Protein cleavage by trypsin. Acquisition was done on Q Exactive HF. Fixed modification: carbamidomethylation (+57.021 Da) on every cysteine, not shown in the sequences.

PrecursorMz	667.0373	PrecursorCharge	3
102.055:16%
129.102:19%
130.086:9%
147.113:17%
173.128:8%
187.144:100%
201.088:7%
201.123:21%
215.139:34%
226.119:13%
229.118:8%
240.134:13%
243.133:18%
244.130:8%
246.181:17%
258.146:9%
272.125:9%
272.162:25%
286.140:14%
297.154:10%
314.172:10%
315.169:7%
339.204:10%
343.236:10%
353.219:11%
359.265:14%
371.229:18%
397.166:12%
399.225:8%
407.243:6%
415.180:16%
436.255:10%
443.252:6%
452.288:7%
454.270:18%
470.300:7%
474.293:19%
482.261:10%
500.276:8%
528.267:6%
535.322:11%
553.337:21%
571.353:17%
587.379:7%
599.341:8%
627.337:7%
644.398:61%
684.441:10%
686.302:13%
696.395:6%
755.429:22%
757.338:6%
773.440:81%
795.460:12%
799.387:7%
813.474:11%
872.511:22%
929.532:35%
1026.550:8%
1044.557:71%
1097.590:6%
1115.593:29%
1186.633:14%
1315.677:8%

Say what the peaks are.
mz,ion
147.11,y1
246.18,y2
359.27,y3
474.29,y4
587.38,y5
644.40,y6
773.44,y7
872.51,y8
929.53,y9
1044.56,y10
1115.59,y11
1186.63,y12
1315.68,y13
215.14,b2
272.16,b3
371.23,b4
813.47,b8
129.10,y1-H2O
130.09,y1-NH3
755.43,y7-H2O
1026.55,y10-H2O
1097.59,y11-H2O
353.22,b4-H2O
454.27,b5-H2O
553.34,b6-H2O
795.46,b8-H2O
187.14,a2
343.24,a4
173.13,VT-CO internal
201.09,EA internal
201.12,VT internal
229.12,VE internal
240.13,GVT-H2O internal
243.13,LE internal
258.15,GVT internal
272.13,EAA internal
286.14,GVE internal
314.17,LEA internal
399.23,VEGL internal
415.18,EGLD internal
443.25,TVLE internal
102.06,imm(E)

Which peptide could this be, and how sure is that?
TLGVTVLEAAN[Deamidated]GVEGLDIVK
Estimated probability: 99%

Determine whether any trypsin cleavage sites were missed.
No.